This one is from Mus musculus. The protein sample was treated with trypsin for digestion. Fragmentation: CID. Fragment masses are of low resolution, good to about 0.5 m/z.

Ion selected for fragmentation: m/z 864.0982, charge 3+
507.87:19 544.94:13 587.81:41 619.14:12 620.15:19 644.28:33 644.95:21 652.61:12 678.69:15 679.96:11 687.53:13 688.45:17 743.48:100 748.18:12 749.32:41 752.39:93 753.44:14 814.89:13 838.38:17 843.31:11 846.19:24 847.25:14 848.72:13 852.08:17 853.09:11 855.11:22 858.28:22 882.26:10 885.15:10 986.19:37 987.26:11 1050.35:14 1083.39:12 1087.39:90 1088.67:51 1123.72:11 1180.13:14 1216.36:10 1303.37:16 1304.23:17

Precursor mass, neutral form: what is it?
With 1.00728 as the proton mass, (m/z − 1.00728) × 3 = 2589.273 Da.

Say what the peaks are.
y(5) at 620.15; y(6) +E at 749.32; y(9) +PQL at 1087.39; y(10) +E at 1216.36; y(11) +S at 1303.37; y(11) 2+ at 652.61; b(3) +[+229.1629]-FLE at 619.14; b(4) +E at 748.18; b(5) +H at 885.15; b(6) 2+ +E at 507.87; b(7) 2+ +C[+57.0215] at 587.81; b(8) 2+ +L at 644.28; b(9) 2+ +S at 687.53; b(10) 2+ +E at 752.39; b(16) 2+ at 1123.72; b(17) 2+ +L at 1180.13; b(9)-H2O 2+ at 678.69; b(10)-H2O 2+ at 743.48; y(16) 2+ or b(14) 2+ at 986.19; precursor-H2O 3+ at 858.28

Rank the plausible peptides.
[+229.1629]-FLEEHEC[+57.0215]LSEPQLEQFLGR, near certain

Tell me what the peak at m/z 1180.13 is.
That peak, m/z 1180.13, is b(17) 2+: the first 17 residues (FLEEHECLSEPQLEQFL), charge 2+.

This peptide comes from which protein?
Potassium channel subfamily K member 1 (Kcnk1, O08581), residues 63 to 81.

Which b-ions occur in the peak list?
b3, b4, b5, b6, b7, b8, b9, b10, b16 and b17.

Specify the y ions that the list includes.
y5, y6, y9, y10 and y11.